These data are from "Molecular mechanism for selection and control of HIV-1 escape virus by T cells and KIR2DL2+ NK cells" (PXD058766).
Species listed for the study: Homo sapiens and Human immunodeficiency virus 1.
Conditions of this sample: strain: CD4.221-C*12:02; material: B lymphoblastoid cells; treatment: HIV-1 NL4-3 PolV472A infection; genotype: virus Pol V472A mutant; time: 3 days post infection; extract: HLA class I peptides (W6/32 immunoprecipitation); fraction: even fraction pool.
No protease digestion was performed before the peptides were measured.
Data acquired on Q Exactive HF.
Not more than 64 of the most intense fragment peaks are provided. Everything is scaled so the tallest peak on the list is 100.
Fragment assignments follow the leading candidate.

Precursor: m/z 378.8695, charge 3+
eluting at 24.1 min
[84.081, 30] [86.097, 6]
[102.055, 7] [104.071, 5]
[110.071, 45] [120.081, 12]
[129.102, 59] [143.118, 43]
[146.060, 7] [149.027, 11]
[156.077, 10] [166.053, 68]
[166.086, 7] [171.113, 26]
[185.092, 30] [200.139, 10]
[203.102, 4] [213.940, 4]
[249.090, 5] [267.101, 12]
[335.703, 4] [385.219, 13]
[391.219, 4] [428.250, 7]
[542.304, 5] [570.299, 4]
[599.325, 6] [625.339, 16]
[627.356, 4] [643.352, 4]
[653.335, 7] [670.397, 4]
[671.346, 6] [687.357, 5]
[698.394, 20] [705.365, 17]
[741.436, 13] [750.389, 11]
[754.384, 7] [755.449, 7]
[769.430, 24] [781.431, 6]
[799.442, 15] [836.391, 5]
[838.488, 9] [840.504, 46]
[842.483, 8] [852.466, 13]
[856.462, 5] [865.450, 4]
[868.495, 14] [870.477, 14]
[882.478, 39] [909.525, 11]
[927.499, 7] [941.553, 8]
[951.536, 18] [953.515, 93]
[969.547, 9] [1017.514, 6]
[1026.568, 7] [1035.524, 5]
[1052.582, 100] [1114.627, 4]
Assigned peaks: 166.053 y1 | 267.101 y2 | 836.391 y7 | 1035.524 y9 | 171.113 b2 | 428.250 b4 | 769.430 b7 | 385.219 b7^2 | 868.495 b8 | 969.547 b9 | 203.102 y2-64 | 249.090 y2-18 | 643.352 y6-64 | 1017.514 y9-18 | 951.536 b9-18 | 143.118 a2 | 741.436 a7 | 840.504 a8 | 941.553 a9 | 84.081 imm(K-17) | 102.055 imm(E)
Possible sequences: {"VAKEARNVTM(ox)": "99%"}
Modifications: oxidation on M10; Chemical formula: C46H83N15O16S; Monoisotopic mass: 1133.5863 Da; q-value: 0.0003; Protein match: Signal recognition particle 9 kDa protein (SRP9, P49458); Residues: 74-83; Residues the ladder does not order: A5-N7